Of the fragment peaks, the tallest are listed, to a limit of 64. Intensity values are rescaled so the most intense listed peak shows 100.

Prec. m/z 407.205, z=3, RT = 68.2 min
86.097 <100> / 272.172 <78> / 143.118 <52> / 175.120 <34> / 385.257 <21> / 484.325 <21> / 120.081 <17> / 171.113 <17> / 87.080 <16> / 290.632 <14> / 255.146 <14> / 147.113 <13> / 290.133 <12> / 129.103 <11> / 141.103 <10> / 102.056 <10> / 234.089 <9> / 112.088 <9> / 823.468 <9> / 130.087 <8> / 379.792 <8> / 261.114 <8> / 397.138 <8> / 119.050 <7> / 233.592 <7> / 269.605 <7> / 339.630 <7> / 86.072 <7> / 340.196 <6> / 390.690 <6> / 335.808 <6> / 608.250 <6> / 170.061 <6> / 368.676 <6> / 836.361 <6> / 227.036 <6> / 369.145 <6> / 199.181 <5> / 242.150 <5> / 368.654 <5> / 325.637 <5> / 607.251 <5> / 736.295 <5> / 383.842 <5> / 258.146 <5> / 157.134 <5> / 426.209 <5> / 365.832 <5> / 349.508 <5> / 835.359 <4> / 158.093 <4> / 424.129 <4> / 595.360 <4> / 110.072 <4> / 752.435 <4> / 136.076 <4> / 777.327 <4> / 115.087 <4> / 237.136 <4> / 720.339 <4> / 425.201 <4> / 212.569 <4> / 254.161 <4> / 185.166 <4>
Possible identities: {"AVAQALEVIPR with an iron(III) ion in place of three protons (+52.911 Da); the site is not settled": "high"}
From protein: T-complex protein 1 subunit gamma (CCT3, P49368) | Protein positions: 439-449 | Taxon: Homo sapiens
Marked peaks:
86.097 <100> = Imm-L/I / 272.172 <78> = y2 / 143.118 <52> = a2 / 175.120 <34> = y1 / 385.257 <21> = y3 / 484.325 <21> = y4 / 120.081 <17> = ? / 171.113 <17> = b2 / 87.080 <16> = ? / 290.632 <14> = ? / 255.146 <14> = y2-NH3 / 147.113 <13> = ? / 290.133 <12> = ? / 129.103 <11> = ? / 141.103 <10> = ? / 102.056 <10> = ? / 234.089 <9> = ? / 112.088 <9> = Imm-R-NH3 / 823.468 <9> = ? / 130.087 <8> = ? / 379.792 <8> = ? / 261.114 <8> = ? / 397.138 <8> = ? / 119.050 <7> = ? / 233.592 <7> = ? / 269.605 <7> = ? / 339.630 <7> = ? / 86.072 <7> = ? / 340.196 <6> = ? / 390.690 <6> = ? / 335.808 <6> = ? / 608.250 <6> = ? / 170.061 <6> = ? / 368.676 <6> = ? / 836.361 <6> = ? / 227.036 <6> = ? / 369.145 <6> = ? / 199.181 <5> = ? / 242.150 <5> = b3 / 368.654 <5> = ? / 325.637 <5> = ? / 607.251 <5> = ? / 736.295 <5> = ? / 383.842 <5> = ? / 258.146 <5> = ? / 157.134 <5> = ? / 426.209 <5> = ? / 365.832 <5> = ? / 349.508 <5> = ? / 835.359 <4> = b8 / 158.093 <4> = y1-NH3 / 424.129 <4> = ? / 595.360 <4> = ? / 110.072 <4> = ? / 752.435 <4> = ? / 136.076 <4> = ? / 777.327 <4> = ? / 115.087 <4> = ? / 237.136 <4> = ? / 720.339 <4> = ? / 425.201 <4> = ? / 212.569 <4> = ? / 254.161 <4> = y2-H2O / 185.166 <4> = ?

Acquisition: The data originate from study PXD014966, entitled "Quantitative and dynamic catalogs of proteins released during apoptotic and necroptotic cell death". Organism: Homo sapiens. Experimental condition: time: 7 h; method: label-free. Peptides were generated by digestion with trypsin. Method used for fragmentation: HCD.